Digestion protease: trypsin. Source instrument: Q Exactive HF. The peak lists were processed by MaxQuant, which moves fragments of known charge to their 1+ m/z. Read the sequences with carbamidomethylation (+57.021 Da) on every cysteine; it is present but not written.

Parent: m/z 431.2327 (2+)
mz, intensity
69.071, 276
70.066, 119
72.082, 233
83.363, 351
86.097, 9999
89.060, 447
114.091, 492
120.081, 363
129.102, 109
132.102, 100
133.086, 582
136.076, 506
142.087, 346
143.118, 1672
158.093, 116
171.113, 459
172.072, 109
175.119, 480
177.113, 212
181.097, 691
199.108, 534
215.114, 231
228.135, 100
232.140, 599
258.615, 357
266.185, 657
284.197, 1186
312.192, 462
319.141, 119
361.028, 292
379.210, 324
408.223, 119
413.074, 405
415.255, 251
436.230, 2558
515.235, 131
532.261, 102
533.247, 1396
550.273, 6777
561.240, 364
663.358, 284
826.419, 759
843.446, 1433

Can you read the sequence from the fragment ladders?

In neutral form, the 2+ precursor at m/z 431.2327 has a mass of 860.451 Da.

y ions, from the C-terminus, starting at water plus a proton (19.018):
y1 175.119: +156.101 = R
y2 232.140: +57.021 = G
y3 379.210: +147.070 = F
y4 436.230: +57.020 = G
y5 550.273: +114.043 = N
y6 663.358: +113.085 = L/I
The whole peptide (MH+) lies 198.10 above the last y ion, matching maybe P + T; order not shown

b series, N-terminal residue first, counted from a proton (1.007):
b1 142.087: +141.080 = L/I with the terminal +27.99
b2 199.108: +57.021 = G
b3 312.192: +113.084 = L/I

The matching sequence is (fo)-IGINGFGR, which has a calculated mass of 860.450 Da. The mass differences alone cannot distinguish L from I.

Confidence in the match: good, 90%
Explained peaks:
* 86.097 = immonium L/I
* 114.091 = a1
* 120.081 = immonium F
* 142.087 = b1
* 158.093 = y1-NH3
* 171.113 = a2
* 172.072 = int. NG
* 175.119 = y1
* 181.097 = b2-H2O
* 199.108 = b2
* 215.114 = y2-NH3
* 228.135 = int. IN
* 232.140 = y2
* 284.197 = a3
* 312.192 = b3
* 319.141 = int. NGF
* 379.210 = y3
* 408.223 = b4-H2O
* 436.230 = y4
* 533.247 = y5-NH3
* 550.273 = y5
* 663.358 = y6